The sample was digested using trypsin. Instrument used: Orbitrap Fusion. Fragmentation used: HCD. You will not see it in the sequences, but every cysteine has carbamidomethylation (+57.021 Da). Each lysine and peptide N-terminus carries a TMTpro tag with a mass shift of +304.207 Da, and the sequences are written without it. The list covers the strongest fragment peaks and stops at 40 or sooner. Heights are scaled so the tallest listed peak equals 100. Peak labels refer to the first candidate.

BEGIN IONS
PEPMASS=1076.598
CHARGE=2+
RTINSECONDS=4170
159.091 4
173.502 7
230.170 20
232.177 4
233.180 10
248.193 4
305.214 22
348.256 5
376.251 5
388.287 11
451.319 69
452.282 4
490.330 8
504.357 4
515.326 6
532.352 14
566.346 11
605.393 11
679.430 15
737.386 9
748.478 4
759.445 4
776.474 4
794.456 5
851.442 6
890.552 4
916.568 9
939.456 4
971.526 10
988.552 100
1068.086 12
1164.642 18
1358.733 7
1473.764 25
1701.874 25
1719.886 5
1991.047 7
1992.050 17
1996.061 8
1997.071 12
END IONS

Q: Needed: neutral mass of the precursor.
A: The calculation (m/z − 1.00728) × 2 returns 2151.181 Da.

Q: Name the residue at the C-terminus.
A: Lysine, i.e. K.

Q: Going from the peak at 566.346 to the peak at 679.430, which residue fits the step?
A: Difference 113.084, in line with leucine or isoleucine (L/I) (residue mass 113.084).

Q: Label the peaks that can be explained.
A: 988.55 (b6), 451.32 (y1), 1701.87 (b13), 1473.76 (b11), 305.21 (intact tag), 1164.64 (y8), 679.43 (y3), 532.35 (b2), 1068.09 (precursor-NH3++), 566.35 (y2), 971.53 (b6-NH3), 737.39 (b11++), 1358.73 (b10), 515.33 (b2-NH3), 851.44 (b13++), 376.25 (b1), 348.26 (a1), 794.46 (y4), 759.45 (b4-NH3), 504.36 (a2), 776.47 (b4), 748.48 (a4)

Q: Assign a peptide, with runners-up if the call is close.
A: ARPFPDGLAEDIDK (99%)

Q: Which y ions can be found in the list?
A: y1, y2, y3, y4 and y8.

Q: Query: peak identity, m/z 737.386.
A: m/z 737.386 is identified as b11++, representing the first 11 residues (ARPFPDGLAED), charge 2+.